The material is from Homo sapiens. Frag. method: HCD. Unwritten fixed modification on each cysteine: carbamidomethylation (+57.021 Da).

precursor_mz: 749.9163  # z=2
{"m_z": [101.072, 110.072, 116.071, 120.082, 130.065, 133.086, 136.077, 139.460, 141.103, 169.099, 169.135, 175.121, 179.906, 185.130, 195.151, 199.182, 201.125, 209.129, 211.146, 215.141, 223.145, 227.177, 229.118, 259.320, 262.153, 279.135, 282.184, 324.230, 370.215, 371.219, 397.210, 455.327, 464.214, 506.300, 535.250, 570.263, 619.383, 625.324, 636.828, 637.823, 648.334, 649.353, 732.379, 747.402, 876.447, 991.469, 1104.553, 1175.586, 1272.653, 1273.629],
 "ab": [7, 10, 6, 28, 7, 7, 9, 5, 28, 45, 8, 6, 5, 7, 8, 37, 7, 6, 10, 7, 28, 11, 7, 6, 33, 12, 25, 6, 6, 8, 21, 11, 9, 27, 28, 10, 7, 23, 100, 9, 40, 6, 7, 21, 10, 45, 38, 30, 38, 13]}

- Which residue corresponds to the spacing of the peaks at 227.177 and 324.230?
  The difference is 97.053, which corresponds to proline (P), residue mass 97.053.

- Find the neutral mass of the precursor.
  The m/z less the proton mass (1.00728), all multiplied by 2, is 1497.818 Da.

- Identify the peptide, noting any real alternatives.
  LLPALDEVLASDSR, probability 99%

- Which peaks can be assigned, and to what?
  141.103: internal PA-CO
169.099: internal PA
175.121: y1
185.130: internal AL
199.182: a2
201.125: internal LD-CO
211.146: internal LP
227.177: b2
229.118: internal LD
262.153: y2
282.184: internal LPA
324.230: b3
397.210: internal PALD
464.214: y4
535.250: y5
625.324: internal PALDEV
636.828: y12^2
648.334: y6
747.402: y7
876.447: y8
991.469: y9
1104.553: y10
1175.586: y11
1272.653: y12

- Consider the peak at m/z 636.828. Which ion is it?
  m/z 636.828 = y12^2; the last 12 residues (PALDEVLASDSR), charge 2+.